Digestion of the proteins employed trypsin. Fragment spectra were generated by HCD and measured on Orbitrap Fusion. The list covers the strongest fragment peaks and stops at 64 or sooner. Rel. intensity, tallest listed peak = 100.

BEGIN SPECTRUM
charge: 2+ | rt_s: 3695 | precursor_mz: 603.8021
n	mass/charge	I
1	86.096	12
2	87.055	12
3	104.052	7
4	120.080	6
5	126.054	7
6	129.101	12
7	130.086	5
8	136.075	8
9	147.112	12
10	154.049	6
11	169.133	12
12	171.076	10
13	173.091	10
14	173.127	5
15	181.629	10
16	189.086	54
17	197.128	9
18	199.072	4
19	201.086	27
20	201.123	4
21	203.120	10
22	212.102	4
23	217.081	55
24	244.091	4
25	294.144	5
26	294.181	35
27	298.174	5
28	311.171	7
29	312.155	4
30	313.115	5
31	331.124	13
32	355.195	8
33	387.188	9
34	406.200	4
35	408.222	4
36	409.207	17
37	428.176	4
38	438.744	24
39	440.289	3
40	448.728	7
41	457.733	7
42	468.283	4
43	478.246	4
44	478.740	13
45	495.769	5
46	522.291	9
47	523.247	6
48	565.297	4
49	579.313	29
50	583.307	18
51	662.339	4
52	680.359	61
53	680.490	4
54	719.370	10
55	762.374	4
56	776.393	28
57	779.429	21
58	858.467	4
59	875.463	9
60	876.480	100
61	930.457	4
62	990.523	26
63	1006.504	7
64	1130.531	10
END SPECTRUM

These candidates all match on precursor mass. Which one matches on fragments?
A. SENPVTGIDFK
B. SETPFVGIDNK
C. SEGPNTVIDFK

A - SENPVTGIDFK. How many b and y ions match? 14 for A, 4 for B and 7 for C.

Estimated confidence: 0.99
Matched peaks: y1 147.112, y2 294.181, y3 409.207, y4 522.291, y5 579.313, y6 680.359, y7 779.429, y8 876.480, y8^2 438.744, y9 990.523, y9^2 495.769, b2 217.081, b3 331.124, b4 428.176, y1-18 129.101, y1-17 130.086, y8-18 858.467, b2-18 199.072, b3-18 313.115, a2 189.086, int(PV-28) 169.133, int(VT-28) 173.127, int(PV) 197.128, int(VT) 201.123, int(NP) 212.102, int(EN) 244.091, int(PVT) 298.174, int(NPV) 311.171, int(PVTG) 355.195, int(TGID) 387.188, int(PVTGI) 468.283, int(PVTGID) 583.307, imm. L/I 86.096, imm. N 87.055, imm. F 120.080